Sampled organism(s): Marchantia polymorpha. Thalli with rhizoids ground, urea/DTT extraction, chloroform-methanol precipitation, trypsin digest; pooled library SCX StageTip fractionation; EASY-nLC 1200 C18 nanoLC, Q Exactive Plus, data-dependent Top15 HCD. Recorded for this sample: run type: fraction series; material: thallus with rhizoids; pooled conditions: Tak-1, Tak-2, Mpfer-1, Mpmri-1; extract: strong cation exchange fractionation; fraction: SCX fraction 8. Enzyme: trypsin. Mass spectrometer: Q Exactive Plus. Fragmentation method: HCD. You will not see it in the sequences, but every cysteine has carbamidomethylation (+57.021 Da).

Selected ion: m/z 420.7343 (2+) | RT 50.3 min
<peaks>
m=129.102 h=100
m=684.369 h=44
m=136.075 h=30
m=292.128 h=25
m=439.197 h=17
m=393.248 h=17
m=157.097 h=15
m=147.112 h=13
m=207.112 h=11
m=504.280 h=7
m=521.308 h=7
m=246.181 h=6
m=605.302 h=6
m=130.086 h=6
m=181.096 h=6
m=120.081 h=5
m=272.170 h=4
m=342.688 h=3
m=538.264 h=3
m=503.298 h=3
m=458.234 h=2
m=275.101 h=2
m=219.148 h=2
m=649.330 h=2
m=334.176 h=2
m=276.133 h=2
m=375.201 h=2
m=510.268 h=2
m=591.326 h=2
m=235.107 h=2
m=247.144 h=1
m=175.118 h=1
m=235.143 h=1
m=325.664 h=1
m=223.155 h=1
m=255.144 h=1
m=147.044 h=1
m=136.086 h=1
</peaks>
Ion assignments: 120.08 is Imm-F; 129.10 is a2; 130.09 is y1-NH3; 136.08 is Imm-Y; 147.11 is y1; 157.10 is b2; 219.15 is int FV-CO; 246.18 is y2; 247.14 is int FV; 276.13 is int QF; 292.13 is int YQ; 334.18 is y5-NH3 2+; 342.69 is y5 2+; 375.20 is int QFV; 393.25 is y3; 439.20 is int YQF; 503.30 is y4-H2O; 504.28 is y4-NH3; 521.31 is y4; 538.26 is int VYQF; 684.37 is y5
Sequence: GVYQFVK
ID confidence: confident
PTMs: none; Matched intensity: 87%; Backbone bonds with an ion: 5 of 6; Protein match: Photosystem II 10 kDa polypeptide, chloroplastic (AXG93_1356s1000, A0A176WR39); Taxon: Marchantia polymorpha; Observed mass: 839.454 Da